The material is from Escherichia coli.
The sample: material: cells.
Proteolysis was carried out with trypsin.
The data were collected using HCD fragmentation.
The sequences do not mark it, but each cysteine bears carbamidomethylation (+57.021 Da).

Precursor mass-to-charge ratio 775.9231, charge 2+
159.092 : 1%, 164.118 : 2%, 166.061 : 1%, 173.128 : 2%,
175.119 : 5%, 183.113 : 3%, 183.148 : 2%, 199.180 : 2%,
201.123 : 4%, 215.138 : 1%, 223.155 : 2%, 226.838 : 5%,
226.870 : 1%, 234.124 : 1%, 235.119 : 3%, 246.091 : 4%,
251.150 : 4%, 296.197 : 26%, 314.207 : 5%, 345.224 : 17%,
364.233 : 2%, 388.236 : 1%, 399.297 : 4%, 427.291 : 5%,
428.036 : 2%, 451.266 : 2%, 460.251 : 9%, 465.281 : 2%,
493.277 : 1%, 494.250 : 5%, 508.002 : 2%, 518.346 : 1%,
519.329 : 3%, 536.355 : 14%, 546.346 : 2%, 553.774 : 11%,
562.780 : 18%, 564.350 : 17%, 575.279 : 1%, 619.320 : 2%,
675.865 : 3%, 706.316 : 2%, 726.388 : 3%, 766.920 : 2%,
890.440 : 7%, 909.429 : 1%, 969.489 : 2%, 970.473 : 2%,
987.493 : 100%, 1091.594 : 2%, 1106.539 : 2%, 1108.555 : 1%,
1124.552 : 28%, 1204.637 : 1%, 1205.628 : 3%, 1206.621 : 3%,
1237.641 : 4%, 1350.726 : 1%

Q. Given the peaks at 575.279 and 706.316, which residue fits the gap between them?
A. Gap of 131.037 observed, consistent with residue mass 131.040 for methionine (M).

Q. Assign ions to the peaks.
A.
m/z 175.119: y1 +R
m/z 345.224: y3 +GL
m/z 460.251: y4 +D
m/z 575.279: y5 +D
m/z 706.316: y6 +M
m/z 890.440: y8 +IA
m/z 987.493: y9 +P
m/z 494.250: y9^2+
m/z 1124.552: y10 +H
m/z 562.780: y10^2+
m/z 1237.641: y11 +I
m/z 619.320: y11^2+
m/z 1350.726: y12 +L
m/z 675.865: y12^2+
m/z 726.388: y13^2+ +T
m/z 201.123: b2 +VT
m/z 314.207: b3 +L
m/z 427.291: b4 +I
m/z 564.350: b5 +H
m/z 1091.594: b10
m/z 1206.621: b11 +D
m/z 969.489: y9-18
m/z 970.473: y9-17
m/z 1106.539: y10-18
m/z 553.774: y10-18^2+
m/z 183.113: b2-18
m/z 296.197: b3-18
m/z 173.128: a2
m/z 399.297: a4
m/z 536.355: a5
m/z 766.920: parent-18^2+
m/z 215.138: internal TL
m/z 223.155: internal IH-28
m/z 235.119: internal HP
m/z 251.150: internal IH
m/z 364.233: internal LIH
m/z 465.281: internal TLIH

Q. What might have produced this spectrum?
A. VTLIHPIAMDDGLR [0.99]

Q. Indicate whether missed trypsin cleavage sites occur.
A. The peptide contains none.